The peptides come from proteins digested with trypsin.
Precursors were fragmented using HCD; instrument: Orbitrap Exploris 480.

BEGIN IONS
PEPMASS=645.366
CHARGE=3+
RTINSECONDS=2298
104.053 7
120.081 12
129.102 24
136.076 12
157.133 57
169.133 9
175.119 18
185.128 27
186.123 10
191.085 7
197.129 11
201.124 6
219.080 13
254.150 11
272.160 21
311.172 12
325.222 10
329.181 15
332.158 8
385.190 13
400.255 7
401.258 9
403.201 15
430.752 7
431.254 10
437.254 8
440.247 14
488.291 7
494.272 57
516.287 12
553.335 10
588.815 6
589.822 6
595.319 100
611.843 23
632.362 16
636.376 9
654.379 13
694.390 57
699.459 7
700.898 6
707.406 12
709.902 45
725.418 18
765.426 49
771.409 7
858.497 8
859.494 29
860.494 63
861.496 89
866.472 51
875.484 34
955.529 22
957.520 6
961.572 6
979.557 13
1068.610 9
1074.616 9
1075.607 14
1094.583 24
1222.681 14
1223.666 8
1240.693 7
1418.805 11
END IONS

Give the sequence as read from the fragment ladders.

The precursor sits at m/z 645.366 with charge 3+, so the neutral mass is 1933.076 Da.

In the y series, reading runs from the C-terminus and begins at water plus a proton (19.018):
y1 175.119: +156.101 = R
y3 437.254: +262.135 = a gap consistent with V + Y
y4 494.272: +57.018 = G
y5 595.319: +101.047 = T
y6 694.390: +99.071 = V
y7 765.426: +71.036 = A
y8 866.472: +101.046 = T
y9 979.557: +113.085 = L/I
y10 1094.583: +115.026 = D
y11 1222.681: +128.098 = K
y13 1418.805: +196.124 = a gap consistent with P + V
Between the last y ion and the whole peptide (MH+): 515.28 = a gap that this step does not resolve

Starting from a proton (1.007), the b series reads from the N-terminus:
b2 185.128: +184.121 = a gap consistent with A + L/I
b3 272.160: +87.032 = S
b4 403.201: +131.041 = M
b5 516.287: +113.086 = L/I
b(n) 955.529: +439.242 = a gap that this step does not resolve
b(n) 1068.610: +113.081 = L/I
b(n) 1240.693: +172.083 = a gap consistent with A + T

From these steps alone: <gap 184.121>SML<gap 196.124>KDLTAVTG<gap 262.135>R. Each L may be isoleucine.

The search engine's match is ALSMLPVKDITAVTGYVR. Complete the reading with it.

184.121 = AL (calculated 184.121)
196.124 = PV (calculated 196.121)
262.135 = YV (calculated 262.132)
Total: 1933.071 Da calculated, 1933.076 Da from the precursor.

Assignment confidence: 99%
Peak labels:
104.053 → Imm-M
136.076 → Imm-Y
157.133 → a2
169.133 → internal-PV-CO
175.119 → y1
185.128 → b2
191.085 → internal-SM-CO
197.129 → internal-PV
201.124 → internal-LS
219.080 → internal-SM
254.150 → b3-H2O
272.160 → b3
325.222 → internal-PVK
329.181 → internal-AVTG
385.190 → b4-H2O
403.201 → b4
437.254 → y3
440.247 → internal-PVKD
488.291 → a5
494.272 → y4
516.287 → b5
553.335 → internal-PVKDI
595.319 → y5
611.843 → y11++
654.379 → internal-PVKDIT
694.390 → y6
700.898 → y13-H2O++
709.902 → y13++
765.426 → y7
866.472 → y8
875.484 → y16++
955.529 → b9
979.557 → y9
1068.610 → b10
1094.583 → y10
1222.681 → y11
1223.666 → b12-NH3
1240.693 → b12
1418.805 → y13